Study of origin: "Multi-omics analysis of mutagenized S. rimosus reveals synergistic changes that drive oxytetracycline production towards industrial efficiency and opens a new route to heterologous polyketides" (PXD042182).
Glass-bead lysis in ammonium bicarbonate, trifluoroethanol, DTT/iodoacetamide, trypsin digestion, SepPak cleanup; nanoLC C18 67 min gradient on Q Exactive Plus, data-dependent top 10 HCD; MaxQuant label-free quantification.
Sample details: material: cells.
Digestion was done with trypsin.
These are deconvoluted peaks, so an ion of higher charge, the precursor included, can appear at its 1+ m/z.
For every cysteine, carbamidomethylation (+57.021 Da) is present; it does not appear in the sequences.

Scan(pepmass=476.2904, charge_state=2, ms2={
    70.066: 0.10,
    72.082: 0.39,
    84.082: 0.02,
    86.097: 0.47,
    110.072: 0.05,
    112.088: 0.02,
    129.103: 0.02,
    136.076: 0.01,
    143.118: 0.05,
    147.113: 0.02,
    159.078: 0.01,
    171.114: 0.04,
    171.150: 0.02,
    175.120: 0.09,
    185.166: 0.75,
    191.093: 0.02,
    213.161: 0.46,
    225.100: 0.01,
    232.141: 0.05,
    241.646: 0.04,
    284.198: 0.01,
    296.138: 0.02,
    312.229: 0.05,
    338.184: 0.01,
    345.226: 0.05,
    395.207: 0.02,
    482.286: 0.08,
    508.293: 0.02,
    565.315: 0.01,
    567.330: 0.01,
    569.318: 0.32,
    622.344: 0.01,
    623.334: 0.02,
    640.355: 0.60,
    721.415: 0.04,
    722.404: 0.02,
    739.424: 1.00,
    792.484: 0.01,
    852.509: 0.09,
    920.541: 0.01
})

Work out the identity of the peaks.
| m/z | ion |
|---|---|
| 175.120 | y1 +R |
| 232.141 | y2 +G |
| 345.226 | y3 +L |
| 482.286 | y4 +H |
| 241.646 | y4^2 |
| 569.318 | y5 +S |
| 640.355 | y6 +A |
| 739.424 | y7 +V |
| 852.509 | y8 +I |
| 213.161 | b2 +VI |
| 312.229 | b3 +V |
| 622.344 | y6-18 |
| 623.334 | y6-17 |
| 721.415 | y7-18 |
| 722.404 | y7-17 |
| 185.166 | a2 |
| 143.118 | int. VA-28 |
| 159.078 | int. AS |
| 171.114 | int. VA |
| 225.100 | int. SH |
| 284.198 | int. IVA |
| 296.138 | int. ASH |
| 338.184 | int. SHL |
| 395.207 | int. VASH |
| 72.082 | immonium V |
| 86.097 | immonium L/I |
| 110.072 | immonium H |
| 112.088 | immonium R-17 |

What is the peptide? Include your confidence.
#1 VIVASHLGR - very high, 99%